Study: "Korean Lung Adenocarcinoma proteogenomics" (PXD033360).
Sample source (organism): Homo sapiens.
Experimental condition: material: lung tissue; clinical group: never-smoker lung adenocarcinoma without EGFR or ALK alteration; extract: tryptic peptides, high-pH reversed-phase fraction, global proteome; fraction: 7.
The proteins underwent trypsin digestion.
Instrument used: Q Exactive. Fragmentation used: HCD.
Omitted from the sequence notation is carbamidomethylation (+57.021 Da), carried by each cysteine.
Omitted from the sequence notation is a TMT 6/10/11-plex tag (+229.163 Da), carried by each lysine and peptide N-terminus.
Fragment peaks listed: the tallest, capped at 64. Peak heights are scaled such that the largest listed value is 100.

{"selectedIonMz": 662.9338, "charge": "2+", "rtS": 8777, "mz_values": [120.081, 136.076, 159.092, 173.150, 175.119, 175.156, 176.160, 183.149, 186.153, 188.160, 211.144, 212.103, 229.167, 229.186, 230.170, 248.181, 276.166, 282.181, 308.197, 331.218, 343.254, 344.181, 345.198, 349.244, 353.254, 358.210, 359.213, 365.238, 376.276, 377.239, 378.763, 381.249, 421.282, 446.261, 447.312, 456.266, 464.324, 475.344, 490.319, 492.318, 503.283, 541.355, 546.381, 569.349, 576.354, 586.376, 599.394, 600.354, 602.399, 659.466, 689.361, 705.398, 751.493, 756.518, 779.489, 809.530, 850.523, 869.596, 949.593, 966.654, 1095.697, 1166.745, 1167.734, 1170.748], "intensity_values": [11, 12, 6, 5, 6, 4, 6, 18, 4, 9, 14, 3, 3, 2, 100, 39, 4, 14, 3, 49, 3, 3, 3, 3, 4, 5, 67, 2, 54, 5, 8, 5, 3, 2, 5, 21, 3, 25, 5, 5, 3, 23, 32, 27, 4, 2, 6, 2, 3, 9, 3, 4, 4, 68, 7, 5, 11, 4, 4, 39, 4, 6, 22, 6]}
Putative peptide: EPLPLAVK 0.99
Mods: only the fixed ones | Formula: C57[13C]8H111N11[15N]2O15 | Calculated monoisotopic mass: 1323.8532 Da | Error: -0.1 ppm | Bond coverage: 7 of 7 | From protein: Phospholipid-transporting ATPase ABCA3 (ABCA3, Q99758) | Position in protein: 144-151 | Species: Homo sapiens | Precursor neutral mass: 1323.853 Da
Identified fragments: 376.276 [y1+ +K], 475.344 [y2+ +V], 546.381 [y3+ +A], 659.466 [y4+ +L], 756.518 [y5+ +P], 378.763 [y5++], 869.596 [y6+ +L], 966.654 [y7+ +P], 359.213 [b1+ +E], 456.266 [b2+ +P], 569.349 [b3+ +L], 779.489 [b5+ +PL], 850.523 [b6+ +A], 949.593 [b7+ +V], 331.218 [a1+], 541.355 [a3+], 751.493 [a5+], 183.149 [PL-CO internal], 211.144 [PL internal], 282.181 [PLA internal], 308.197 [PLP internal], 381.249 [PLAV internal], 421.282 [PLPL internal], 492.318 [PLPLA internal], 230.170 [cleaved tag]